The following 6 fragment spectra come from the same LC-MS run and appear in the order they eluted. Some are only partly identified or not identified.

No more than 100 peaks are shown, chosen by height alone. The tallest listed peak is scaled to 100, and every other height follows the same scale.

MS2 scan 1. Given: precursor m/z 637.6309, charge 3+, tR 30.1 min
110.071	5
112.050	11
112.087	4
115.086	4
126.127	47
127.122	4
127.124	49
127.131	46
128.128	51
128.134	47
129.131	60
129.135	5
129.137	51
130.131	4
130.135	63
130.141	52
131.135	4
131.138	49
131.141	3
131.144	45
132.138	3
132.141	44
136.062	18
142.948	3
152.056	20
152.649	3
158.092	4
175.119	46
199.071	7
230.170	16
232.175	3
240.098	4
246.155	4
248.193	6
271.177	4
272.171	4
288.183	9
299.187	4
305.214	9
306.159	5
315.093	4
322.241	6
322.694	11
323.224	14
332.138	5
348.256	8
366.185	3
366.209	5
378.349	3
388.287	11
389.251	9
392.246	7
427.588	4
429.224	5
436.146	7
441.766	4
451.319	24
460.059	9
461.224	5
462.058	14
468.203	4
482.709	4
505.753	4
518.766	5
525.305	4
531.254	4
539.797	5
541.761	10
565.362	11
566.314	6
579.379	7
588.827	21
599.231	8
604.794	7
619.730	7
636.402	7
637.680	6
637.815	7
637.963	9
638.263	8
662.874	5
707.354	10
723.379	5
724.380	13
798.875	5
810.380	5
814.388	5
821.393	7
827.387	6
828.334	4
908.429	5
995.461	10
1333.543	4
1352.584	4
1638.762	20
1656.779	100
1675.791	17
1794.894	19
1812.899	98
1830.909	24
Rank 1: [TMTpro]-RNS[Phospho]SSSSTDSETLR - 0.90; else [TMTpro]-RNSS[Phospho]SSSTDSETLR - 0.10
Positional isomers that this scan does not fully resolve.
PTMs: a TMTpro tag on the N-terminus and phosphorylation on S3
Molecular formula: C65[13C]7H125N22[15N]2O34P
Calculated monoisotopic mass: 1909.8703 Da
Protein's organism: Mus musculus
Peak annotations for the first candidate: 112.087 imm(R-NH3), 126.127 reporter ion, 127.122 reporter ion, 127.124 reporter ion, 127.131 reporter ion, 128.128 reporter ion, 128.134 reporter ion, 129.131 reporter ion, 129.135 reporter ion, 129.137 reporter ion, 130.131 reporter ion, 130.135 reporter ion, 130.141 reporter ion, 131.135 reporter ion, 131.138 reporter ion, 131.141 reporter ion, 131.144 reporter ion, 132.138 reporter ion, 132.141 reporter ion, 158.092 y1-NH3, 175.119 y1, 271.177 y2-NH3, 288.183 b2^2+, 305.214 intact tag, 322.694 b3-H3PO4^2+, 366.209 b4-H3PO4^2+, 389.251 y3, 604.794 b9-H3PO4^2+, 821.393 y7, 908.429 y8, 995.461 y9, 1352.584 y13-H3PO4

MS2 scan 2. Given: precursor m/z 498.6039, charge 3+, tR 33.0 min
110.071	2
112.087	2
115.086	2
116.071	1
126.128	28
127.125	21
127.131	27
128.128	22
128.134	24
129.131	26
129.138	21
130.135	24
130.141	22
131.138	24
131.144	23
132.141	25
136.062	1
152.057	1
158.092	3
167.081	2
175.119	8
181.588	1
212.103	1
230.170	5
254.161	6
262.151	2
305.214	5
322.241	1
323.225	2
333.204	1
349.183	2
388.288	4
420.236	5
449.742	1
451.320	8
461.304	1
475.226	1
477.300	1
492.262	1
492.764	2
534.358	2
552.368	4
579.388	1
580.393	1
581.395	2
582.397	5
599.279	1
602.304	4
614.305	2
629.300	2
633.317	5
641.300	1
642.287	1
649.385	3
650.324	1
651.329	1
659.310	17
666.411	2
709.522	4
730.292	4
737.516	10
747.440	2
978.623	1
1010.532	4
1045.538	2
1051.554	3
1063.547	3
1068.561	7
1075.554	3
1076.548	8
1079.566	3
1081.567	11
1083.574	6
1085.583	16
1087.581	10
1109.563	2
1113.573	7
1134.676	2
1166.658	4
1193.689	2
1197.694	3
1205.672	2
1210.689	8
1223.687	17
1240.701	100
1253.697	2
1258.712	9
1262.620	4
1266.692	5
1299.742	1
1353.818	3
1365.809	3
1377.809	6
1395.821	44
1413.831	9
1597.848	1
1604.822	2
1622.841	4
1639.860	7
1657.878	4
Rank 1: [TMTpro]-K[TMTpro]PSGS[Phospho]SSR - 0.85
PTMs: a TMTpro tag on the N-terminus, a TMTpro tag on K1 and phosphorylation on S5
Molecular formula: C47[13C]14H107N14[15N]4O22P
Calculated monoisotopic mass: 1492.7896 Da
Protein's organism: Mus musculus
Peak annotations: 112.087 imm(R-NH3), 126.128 reporter ion, 127.125 reporter ion, 127.131 reporter ion, 128.128 reporter ion, 128.134 reporter ion, 129.131 reporter ion, 129.138 reporter ion, 130.135 reporter ion, 130.141 reporter ion, 131.138 reporter ion, 131.144 reporter ion, 132.141 reporter ion, 158.092 y1-NH3, 175.119 y1, 262.151 y2, 305.214 intact tag, 349.183 y3, 461.304 b3^2+, 475.226 y5-H3PO4, 659.310 y7-H3PO4, 709.522 a1, 737.516 b1, 978.623 b4, 1134.676 b6-H3PO4

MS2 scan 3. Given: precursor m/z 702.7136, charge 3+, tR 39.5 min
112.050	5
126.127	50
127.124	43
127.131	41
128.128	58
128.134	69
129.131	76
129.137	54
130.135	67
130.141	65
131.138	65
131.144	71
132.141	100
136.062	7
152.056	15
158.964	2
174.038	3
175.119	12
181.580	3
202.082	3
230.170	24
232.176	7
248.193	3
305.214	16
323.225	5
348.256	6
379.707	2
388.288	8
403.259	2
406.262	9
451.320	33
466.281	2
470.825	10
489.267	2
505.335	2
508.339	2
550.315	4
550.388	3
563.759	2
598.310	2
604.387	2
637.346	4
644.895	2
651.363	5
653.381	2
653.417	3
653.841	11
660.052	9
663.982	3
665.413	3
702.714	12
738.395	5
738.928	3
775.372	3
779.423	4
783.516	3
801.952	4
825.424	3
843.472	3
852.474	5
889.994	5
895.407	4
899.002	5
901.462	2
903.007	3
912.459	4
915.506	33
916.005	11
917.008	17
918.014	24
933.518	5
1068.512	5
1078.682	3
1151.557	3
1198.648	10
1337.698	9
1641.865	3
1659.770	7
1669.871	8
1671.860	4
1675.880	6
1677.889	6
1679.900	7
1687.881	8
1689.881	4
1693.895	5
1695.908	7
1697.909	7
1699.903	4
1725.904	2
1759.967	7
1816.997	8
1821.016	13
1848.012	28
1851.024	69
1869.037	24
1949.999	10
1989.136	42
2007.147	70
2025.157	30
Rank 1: [TMTpro]-TGSTSSSSS[Phospho]GK[TMTpro]K[TMTpro] - 0.85
PTMs: a TMTpro tag on the N-terminus, phosphorylation on S9, a TMTpro tag on K11 and a TMTpro tag on K12
Molecular formula: C66[13C]21H152N17[15N]6O33P
Calculated monoisotopic mass: 2105.1187 Da
Protein's organism: Mus musculus
Peak annotations: 126.127 reporter ion, 127.124 reporter ion, 127.131 reporter ion, 128.128 reporter ion, 128.134 reporter ion, 129.131 reporter ion, 129.137 reporter ion, 130.135 reporter ion, 130.141 reporter ion, 131.138 reporter ion, 131.144 reporter ion, 132.141 reporter ion, 305.214 intact tag, 406.262 b1, 451.320 y1, 470.825 y3^2+, 505.335 y4-H3PO4^2+, 550.315 b3, 651.363 b4, 702.714 precursor^3+, 738.395 b5, 779.423 b11-H3PO4^2+, 801.952 y11-H3PO4^2+, 825.424 b6, 912.459 b7, 1068.512 b9-H3PO4

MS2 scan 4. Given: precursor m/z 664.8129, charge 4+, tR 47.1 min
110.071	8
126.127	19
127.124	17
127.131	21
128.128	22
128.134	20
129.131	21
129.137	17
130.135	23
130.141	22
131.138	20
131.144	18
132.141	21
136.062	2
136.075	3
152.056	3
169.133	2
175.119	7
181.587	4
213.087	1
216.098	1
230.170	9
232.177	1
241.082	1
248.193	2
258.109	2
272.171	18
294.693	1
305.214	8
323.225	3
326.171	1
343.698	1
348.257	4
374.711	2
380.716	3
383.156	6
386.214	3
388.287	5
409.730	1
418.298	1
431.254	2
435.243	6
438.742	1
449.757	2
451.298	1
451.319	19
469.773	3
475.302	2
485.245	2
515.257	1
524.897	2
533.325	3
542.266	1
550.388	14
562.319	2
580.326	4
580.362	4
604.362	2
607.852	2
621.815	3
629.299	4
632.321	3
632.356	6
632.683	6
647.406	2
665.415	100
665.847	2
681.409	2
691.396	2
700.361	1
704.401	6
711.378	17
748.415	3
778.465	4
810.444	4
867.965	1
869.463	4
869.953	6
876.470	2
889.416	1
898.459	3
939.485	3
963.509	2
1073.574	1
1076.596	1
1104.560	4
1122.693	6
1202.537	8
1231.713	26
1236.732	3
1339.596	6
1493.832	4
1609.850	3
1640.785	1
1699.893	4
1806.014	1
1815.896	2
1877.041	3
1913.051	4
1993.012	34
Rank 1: [TMTpro]-SRSS[Phospho]PSTDHYSQEVPVEPNR - 0.55; else [TMTpro]-S[Phospho]RSSPSTDHYSQEVPVEPNR - 0.10; else [TMTpro]-SRS[Phospho]SPSTDHYSQEVPVEPNR - 0.10; else [TMTpro]-SRSSPS[Phospho]TDHYSQEVPVEPNR - 0.10
Positional isomers that this scan does not fully resolve.
Protein's organism: Mus musculus
Peak annotations for the first candidate: 110.071 imm(H), 126.127 reporter ion, 127.124 reporter ion, 127.131 reporter ion, 128.128 reporter ion, 128.134 reporter ion, 129.131 reporter ion, 129.137 reporter ion, 130.135 reporter ion, 130.141 reporter ion, 131.138 reporter ion, 131.144 reporter ion, 132.141 reporter ion, 136.075 imm(Y), 175.119 y1, 305.214 intact tag, 386.214 y3, 515.257 y4, 704.401 b4-H3PO4, 711.378 y6, 810.444 y7, 939.485 y8, 1104.560 b8-H3PO4, 1202.537 b8, 1339.596 b9

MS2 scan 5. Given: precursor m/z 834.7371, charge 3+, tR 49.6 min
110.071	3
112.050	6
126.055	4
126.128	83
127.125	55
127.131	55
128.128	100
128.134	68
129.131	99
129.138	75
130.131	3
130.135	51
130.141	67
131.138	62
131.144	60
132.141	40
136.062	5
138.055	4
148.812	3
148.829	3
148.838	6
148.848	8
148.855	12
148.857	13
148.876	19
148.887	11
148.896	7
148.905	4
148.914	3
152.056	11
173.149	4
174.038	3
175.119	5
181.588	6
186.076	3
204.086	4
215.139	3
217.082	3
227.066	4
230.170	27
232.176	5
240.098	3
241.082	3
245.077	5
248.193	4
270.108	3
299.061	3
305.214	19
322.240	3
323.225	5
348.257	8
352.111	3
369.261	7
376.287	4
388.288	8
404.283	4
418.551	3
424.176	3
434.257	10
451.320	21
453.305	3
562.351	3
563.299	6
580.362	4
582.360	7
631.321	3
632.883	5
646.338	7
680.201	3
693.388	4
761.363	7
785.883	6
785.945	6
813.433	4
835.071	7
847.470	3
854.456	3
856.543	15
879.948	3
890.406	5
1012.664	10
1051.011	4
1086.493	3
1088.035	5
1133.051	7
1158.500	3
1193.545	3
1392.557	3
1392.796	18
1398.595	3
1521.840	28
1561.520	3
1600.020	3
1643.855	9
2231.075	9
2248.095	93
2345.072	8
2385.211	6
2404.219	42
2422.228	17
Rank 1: [TMTpro]-EET[Phospho]DEEEEDK[TMTpro]EK[TMTpro] - 0.90
PTMs: a TMTpro tag on the N-terminus, phosphorylation on T3, a TMTpro tag on K10 and a TMTpro tag on K12
Molecular formula: C83[13C]21H168N17[15N]6O44P
Calculated monoisotopic mass: 2501.1880 Da
Protein's organism: Mus musculus
Peak annotations: 126.128 reporter ion, 127.125 reporter ion, 127.131 reporter ion, 128.128 reporter ion, 128.134 reporter ion, 129.131 reporter ion, 129.138 reporter ion, 130.131 reporter ion, 130.135 reporter ion, 130.141 reporter ion, 131.138 reporter ion, 131.144 reporter ion, 132.141 reporter ion, 305.214 intact tag, 434.257 b1, 451.320 y1, 562.351 y2-H2O, 563.299 b2, 580.362 y2, 646.338 b3-H3PO4, 693.388 y6^2+, 761.363 b4-H3PO4, 813.433 y8-H2O^2+, 879.948 y9^2+, 890.406 b5-H3PO4, 1012.664 y3, 1392.557 b9-H3PO4, 1643.855 y8

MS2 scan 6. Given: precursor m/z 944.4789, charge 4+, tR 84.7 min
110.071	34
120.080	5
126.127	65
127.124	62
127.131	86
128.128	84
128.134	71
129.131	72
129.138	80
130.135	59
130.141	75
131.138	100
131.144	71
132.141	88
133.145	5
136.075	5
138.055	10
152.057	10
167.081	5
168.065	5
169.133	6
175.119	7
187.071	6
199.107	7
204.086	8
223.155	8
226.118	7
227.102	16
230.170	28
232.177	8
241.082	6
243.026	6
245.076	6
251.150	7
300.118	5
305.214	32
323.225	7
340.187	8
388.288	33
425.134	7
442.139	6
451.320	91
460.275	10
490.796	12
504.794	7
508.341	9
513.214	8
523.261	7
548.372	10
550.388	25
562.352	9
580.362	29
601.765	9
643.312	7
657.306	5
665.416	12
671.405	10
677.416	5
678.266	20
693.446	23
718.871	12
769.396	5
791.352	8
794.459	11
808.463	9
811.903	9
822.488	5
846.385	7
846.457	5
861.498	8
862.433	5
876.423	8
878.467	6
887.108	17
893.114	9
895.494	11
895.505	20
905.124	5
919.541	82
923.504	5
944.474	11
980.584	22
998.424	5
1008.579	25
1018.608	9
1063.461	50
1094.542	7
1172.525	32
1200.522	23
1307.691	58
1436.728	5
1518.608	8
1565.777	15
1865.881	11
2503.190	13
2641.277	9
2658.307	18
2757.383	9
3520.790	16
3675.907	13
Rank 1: [TMTpro]-RFAESLPSDEEGENYS[Phospho]K[TMTpro]EVPEIEK[TMTpro] - 0.95; else [TMTpro]-RFAESLPSDEEGENY[Phospho]SK[TMTpro]EVPEIEK[TMTpro] - 0.05
Positional isomers that this scan does not fully resolve.
PTMs: a TMTpro tag on the N-terminus, phosphorylation on S16, a TMTpro tag on K17 and a TMTpro tag on K24
Molecular formula: C144[13C]21H260N33[15N]6O58P
Calculated monoisotopic mass: 3773.8859 Da
Protein's organism: Mus musculus
Peak annotations for the first candidate: 120.080 imm(F), 126.127 reporter ion, 127.124 reporter ion, 127.131 reporter ion, 128.128 reporter ion, 128.134 reporter ion, 129.131 reporter ion, 129.138 reporter ion, 130.135 reporter ion, 130.141 reporter ion, 131.138 reporter ion, 131.144 reporter ion, 132.141 reporter ion, 133.145 reporter ion, 136.075 imm(Y), 300.118 int. PSD, 305.214 intact tag, 340.187 int. PEI, 451.320 y1, 460.275 y5^2+, 504.794 b6^2+, 562.352 y2-H2O, 580.362 y2, 693.446 y3, 718.871 b10^2+, 808.463 b4, 811.903 b12^2+, 822.488 y4, 876.423 b13^2+, 878.467 b5-NH3, 895.494 b5, 919.541 y5, 944.474 precursor^4+, 980.584 a6, 1008.579 b6, 1018.608 y6, 1307.691 b9, 1436.728 b10, 1565.777 b11, 1865.881 b14

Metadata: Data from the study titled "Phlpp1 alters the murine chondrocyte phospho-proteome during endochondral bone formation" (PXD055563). The sample was sourced from Mus musculus. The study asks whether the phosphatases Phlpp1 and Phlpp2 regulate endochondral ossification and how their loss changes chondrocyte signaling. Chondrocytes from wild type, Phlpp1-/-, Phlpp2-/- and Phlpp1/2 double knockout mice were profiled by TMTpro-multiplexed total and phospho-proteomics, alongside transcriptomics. Experimental condition: material: chondrocytes; extract: phosphopeptide enriched (Fe-NTA); fraction: 05. The proteins underwent trypsin digestion. MS instrument: Orbitrap Fusion Lumos.